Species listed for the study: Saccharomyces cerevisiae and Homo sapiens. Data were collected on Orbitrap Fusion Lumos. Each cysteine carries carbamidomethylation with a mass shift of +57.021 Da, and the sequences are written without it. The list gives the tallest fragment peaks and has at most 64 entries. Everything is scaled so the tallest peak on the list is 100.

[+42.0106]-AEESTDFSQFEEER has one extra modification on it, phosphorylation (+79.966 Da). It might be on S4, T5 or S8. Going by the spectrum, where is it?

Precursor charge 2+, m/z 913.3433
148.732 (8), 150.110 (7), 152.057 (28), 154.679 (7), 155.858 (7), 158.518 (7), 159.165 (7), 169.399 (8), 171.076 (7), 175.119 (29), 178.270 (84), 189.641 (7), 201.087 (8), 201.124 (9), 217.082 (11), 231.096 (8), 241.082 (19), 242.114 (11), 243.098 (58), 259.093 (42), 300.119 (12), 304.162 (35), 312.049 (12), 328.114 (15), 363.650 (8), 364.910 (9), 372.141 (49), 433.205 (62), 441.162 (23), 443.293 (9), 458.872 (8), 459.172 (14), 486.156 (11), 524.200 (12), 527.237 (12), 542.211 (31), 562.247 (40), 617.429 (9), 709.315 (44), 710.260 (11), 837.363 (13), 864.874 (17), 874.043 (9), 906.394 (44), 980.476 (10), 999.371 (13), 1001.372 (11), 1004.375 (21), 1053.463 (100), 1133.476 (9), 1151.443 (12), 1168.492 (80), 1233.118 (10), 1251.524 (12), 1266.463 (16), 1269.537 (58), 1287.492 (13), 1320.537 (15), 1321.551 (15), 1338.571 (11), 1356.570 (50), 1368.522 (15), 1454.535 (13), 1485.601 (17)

ion(s): y7 at 1004.375, y8 at 1151.443 and y9 at 1266.463 | fits: S8 | does not fit: T5. ion(s): b4 at 459.172, y7 at 1004.375 and y9 at 1266.463 | fits: S8 | does not fit: S4. The modified site is S8, giving [+42.0106]-AEESTDFS[+79.9663]QFEEER.

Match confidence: 99%
Fragment annotation: 175.119 [y1] | 217.082 [internal-ES] | 231.096 [internal-EE-CO] | 241.082 [internal-EE-H2O] | 243.098 [b2] | 259.093 [internal-EE] | 304.162 [y2] | 372.141 [b3] | 433.205 [y3] | 441.162 [b4-H2O] | 459.172 [b4] | 527.237 [y8-H3PO4++] | 542.211 [b5-H2O] | 562.247 [y4] | 709.315 [y5] | 906.394 [y7-H3PO4] | 1004.375 [y7] | 1053.463 [y8-H3PO4] | 1151.443 [y8] | 1168.492 [y9-H3PO4] | 1266.463 [y9] | 1269.537 [y10-H3PO4] | 1356.570 [y11-H3PO4] | 1485.601 [y12-H3PO4]